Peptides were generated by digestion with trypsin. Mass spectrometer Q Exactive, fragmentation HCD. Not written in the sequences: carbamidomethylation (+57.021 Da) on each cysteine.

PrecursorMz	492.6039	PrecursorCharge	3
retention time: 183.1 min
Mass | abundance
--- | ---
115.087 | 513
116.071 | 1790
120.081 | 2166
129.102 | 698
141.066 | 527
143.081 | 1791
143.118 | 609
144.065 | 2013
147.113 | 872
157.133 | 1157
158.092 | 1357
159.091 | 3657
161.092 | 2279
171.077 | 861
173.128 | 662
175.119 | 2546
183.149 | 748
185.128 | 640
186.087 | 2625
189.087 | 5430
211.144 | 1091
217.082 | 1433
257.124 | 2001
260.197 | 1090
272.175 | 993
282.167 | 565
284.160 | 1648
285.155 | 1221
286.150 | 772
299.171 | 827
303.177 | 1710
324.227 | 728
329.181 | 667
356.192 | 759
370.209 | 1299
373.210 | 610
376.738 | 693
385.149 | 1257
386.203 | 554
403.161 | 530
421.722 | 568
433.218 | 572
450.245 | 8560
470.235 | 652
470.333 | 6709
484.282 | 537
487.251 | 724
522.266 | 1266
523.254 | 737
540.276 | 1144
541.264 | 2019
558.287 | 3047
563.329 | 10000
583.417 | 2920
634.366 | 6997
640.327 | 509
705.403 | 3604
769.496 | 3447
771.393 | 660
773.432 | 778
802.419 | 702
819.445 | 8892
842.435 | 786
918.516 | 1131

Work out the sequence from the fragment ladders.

Precursor record: m/z 492.6039 | charge 3+ | neutral mass 1474.790 Da.

y ladder from the C-terminus, baseline water + proton = 19.018:
y1 175.119: +156.101 = R
y2 303.177: +128.058 = Q
y3 450.245: +147.068 = F
y4 563.329: +113.084 = L/I
y5 634.366: +71.037 = A
y6 705.403: +71.037 = A
y7 819.445: +114.042 = N
y8 918.516: +99.071 = V
Between the last y ion and the whole peptide (MH+): 557.28 = a stretch that the mass alone does not identify

b ions, from the N-terminus, starting at a proton (1.007):
b2 189.087: +188.080 = a gap, perhaps G + M, or S + T
b4 373.210: +184.123 = a gap, perhaps A + L/I
b5 487.251: +114.041 = N
b6 558.287: +71.036 = A
b8 771.393: +213.106 = a gap, perhaps G + R, or N + V
b9 842.435: +71.042 = A

So far the sequence reads <gap 188.080><gap 184.123>NAVNAALFQR, with masses in place of the unread parts. Any L could be I.

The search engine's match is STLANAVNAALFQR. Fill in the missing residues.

188.080: ST, 188.080 by calculation
184.123: LA, 184.121 by calculation
Whole peptide: calculated 1474.789 Da, measured 1474.790.

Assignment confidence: near certain
Peak identities: 175.119 y1; 303.177 y2; 450.245 y3; 563.329 y4; 282.167 y4++; 634.366 y5; 705.403 y6; 819.445 y7; 918.516 y8; 189.087 b2; 373.210 b4; 487.251 b5; 558.287 b6; 771.393 b8; 842.435 b9; 158.092 y1-NH3; 286.150 y2-NH3; 433.218 y3-NH3; 802.419 y7-NH3; 171.077 b2-H2O; 284.160 b3-H2O; 540.276 b6-H2O; 541.264 b6-NH3; 640.327 b7-NH3; 161.092 a2; 115.087 int(AA-CO); 143.081 int(AA); 157.133 int(LA-CO); 185.128 int(LA); 186.087 int(AN); 257.124 int(ANA); 285.155 int(NAV); 299.171 int(LAN); 356.192 int(ANAV); 370.209 int(LANA); 120.081 F immonium